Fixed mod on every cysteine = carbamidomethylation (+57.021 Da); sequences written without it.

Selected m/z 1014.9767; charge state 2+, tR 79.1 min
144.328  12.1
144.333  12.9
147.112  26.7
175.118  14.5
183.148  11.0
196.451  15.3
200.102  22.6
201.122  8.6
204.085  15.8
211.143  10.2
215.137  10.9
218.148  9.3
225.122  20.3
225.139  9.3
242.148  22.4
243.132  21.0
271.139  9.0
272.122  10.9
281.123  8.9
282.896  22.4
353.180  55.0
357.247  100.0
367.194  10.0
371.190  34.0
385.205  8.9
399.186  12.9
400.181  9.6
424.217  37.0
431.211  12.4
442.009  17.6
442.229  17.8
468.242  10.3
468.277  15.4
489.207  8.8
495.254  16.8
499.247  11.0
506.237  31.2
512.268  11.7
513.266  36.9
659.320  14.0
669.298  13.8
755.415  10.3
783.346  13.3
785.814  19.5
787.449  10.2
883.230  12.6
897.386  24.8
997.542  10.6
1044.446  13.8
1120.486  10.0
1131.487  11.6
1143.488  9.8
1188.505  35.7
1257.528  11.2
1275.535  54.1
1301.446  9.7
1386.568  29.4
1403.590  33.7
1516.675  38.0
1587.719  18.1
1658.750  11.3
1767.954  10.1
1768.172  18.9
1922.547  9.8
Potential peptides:
1. ELQAALQSGSFNNYCQAK 99%
Modifications: only the fixed ones; Precursor error: +0.9 ppm; Cleavages seen: 15 of 17; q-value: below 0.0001; From protein: Protein transport protein Sec31A (SEC31B, A0A671XY19); Precursor neutral mass: 2027.939 Da; Order taken from the database: E1-L2, C15-Q16
Annotation: 147.112 (y1+); 200.102 (int(QA)); 201.122 (y2-NH3+); 215.137 (a2+); 218.148 (y2+); 225.122 (b2-H2O+); 242.148 (int(LQ)); 243.132 (b2+); 271.139 (int(QAA)); 353.180 (b3-H2O+); 371.190 (b3+); 424.217 (b4-H2O+); 442.229 (b4+); 489.207 (y4-NH3+); 495.254 (b5-H2O+); 506.237 (y4+); 513.266 (b5+); 669.298 (y5+); 783.346 (y6+); 897.386 (y7+); 1044.446 (y8+); 1131.487 (y9+); 1188.505 (y10+); 1257.528 (y11-H2O+); 1275.535 (y11+); 1386.568 (y12-NH3+); 1403.590 (y12+); 1516.675 (y13+); 1587.719 (y14+); 1658.750 (y15+)

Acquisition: Sample species: Sparus aurata. Conditions of this sample: material: skin mucus; treatment: hypoxia. The enzyme used for digestion was trypsin. The mass spectrometer used for acquisition was Q Exactive.